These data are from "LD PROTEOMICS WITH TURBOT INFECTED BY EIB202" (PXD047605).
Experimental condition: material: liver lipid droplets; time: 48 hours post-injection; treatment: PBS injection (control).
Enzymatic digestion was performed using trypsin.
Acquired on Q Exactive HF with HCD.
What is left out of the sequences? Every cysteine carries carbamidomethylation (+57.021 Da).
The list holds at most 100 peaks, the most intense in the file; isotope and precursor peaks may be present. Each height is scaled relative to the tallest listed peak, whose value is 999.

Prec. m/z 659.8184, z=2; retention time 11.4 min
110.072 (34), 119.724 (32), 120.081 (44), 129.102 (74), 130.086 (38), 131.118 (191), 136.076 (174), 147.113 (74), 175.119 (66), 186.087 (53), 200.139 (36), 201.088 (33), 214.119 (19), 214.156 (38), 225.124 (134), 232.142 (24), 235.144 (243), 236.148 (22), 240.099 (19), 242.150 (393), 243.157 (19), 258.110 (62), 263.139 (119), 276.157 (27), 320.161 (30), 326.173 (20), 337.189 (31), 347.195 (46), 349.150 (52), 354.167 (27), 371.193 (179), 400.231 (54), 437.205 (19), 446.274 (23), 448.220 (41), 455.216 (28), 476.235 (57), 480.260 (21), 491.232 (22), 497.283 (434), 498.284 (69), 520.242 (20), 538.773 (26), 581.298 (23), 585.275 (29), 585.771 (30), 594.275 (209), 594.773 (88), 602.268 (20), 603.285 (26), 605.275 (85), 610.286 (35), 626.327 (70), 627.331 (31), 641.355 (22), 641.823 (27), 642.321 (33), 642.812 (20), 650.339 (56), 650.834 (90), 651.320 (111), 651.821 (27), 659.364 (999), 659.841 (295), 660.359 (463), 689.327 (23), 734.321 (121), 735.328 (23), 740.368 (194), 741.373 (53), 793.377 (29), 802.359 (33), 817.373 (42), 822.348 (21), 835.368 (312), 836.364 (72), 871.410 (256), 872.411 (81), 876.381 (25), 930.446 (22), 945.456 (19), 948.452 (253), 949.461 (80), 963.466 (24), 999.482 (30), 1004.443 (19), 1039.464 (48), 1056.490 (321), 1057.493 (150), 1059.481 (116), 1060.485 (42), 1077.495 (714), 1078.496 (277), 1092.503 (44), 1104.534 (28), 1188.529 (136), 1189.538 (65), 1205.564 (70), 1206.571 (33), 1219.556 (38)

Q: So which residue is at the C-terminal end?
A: Lysine, written K.

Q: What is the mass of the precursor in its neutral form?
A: 1317.622 Da; that is (m/z − 1.00728) times 2.

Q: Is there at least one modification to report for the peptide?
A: No, nothing to report.

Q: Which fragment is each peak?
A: 147.113 -> y(1) +K | 276.157 -> y(2) +E | 347.195 -> y(3) +A | 476.235 -> y(4) +E | 605.275 -> y(5) +E | 734.321 -> y(6) +E | 835.368 -> y(7) +T | 948.452 -> y(8) +L | 1077.495 -> y(9) +E | 1205.564 -> y(10) +Q | 603.285 -> y(10)^2 | 242.150 -> b(2) +IQ | 371.193 -> b(3) +E | 129.102 -> y(1)-H2O | 130.086 -> y(1)-NH3 | 930.446 -> y(8)-H2O | 1059.481 -> y(9)-H2O | 1188.529 -> y(10)-NH3 | 594.275 -> y(10)-H2O^2 | 225.124 -> b(2)-NH3 | 354.167 -> b(3)-NH3 | 214.156 -> a(2) | 201.088 -> internal EA | 240.099 -> internal QE-H2O | 258.110 -> internal QE | 594.773 -> y(10)-H2O^2 13C | 735.328 -> y(6) 13C | 836.364 -> y(7) 13C | 949.461 -> y(8) 13C | 1060.485 -> y(9)-H2O 13C | 1078.496 -> y(9) 13C | 1189.538 -> y(10)-NH3 13C | 1206.571 -> y(10) 13C

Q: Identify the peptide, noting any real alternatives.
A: IQELTEEEAEK
Confidence: 90%

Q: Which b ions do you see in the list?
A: b2 and b3.